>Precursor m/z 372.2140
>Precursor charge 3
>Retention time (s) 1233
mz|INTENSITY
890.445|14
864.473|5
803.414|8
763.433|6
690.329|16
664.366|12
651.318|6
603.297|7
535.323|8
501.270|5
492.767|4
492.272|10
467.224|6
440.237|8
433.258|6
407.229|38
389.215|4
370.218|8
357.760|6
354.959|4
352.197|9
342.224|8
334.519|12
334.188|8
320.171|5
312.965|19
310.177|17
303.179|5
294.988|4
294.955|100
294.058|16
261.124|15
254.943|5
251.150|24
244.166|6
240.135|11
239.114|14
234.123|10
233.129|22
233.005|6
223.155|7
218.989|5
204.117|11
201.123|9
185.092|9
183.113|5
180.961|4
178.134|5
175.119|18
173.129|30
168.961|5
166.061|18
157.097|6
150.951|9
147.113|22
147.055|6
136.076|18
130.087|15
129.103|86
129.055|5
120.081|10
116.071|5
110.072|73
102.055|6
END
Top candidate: IHTVEKPYK [high, 99%]
Modifications: none | Molecular formula: C52H83N13O14 | Cleavages seen: 8 of 8 | Measured neutral mass: 1113.620 Da | Stretches of unproven order: none
Identified fragments: 129.103 [y1-H2O], 110.072 [imm(H)], 407.229 [y3], 251.150 [b2], 147.113 [y1], 136.076 [imm(Y)], 310.177 [y2], 130.087 [y1-NH3], 664.366 [y5], 334.519 [y8 3+], 204.117 [y3 2+], 492.272 [y8-H2O 2+], 352.197 [b3], 334.188 [b3-H2O], 535.323 [y4], 223.155 [a2], 102.055 [imm(E)], 763.433 [y6], 467.224 [internal HTVE], 433.258 [b4-H2O], 501.270 [y8 2+], 864.473 [y7], 389.215 [y3-H2O]

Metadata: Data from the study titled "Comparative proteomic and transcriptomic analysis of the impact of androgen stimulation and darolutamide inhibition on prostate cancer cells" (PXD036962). Sample source (organism): Homo sapiens. Conditions of this sample: strain: VCaP; material: prostate cancer cell line. The protease used was trypsin. Note that the data were acquired on Q Exactive Plus with HCD fragmentation.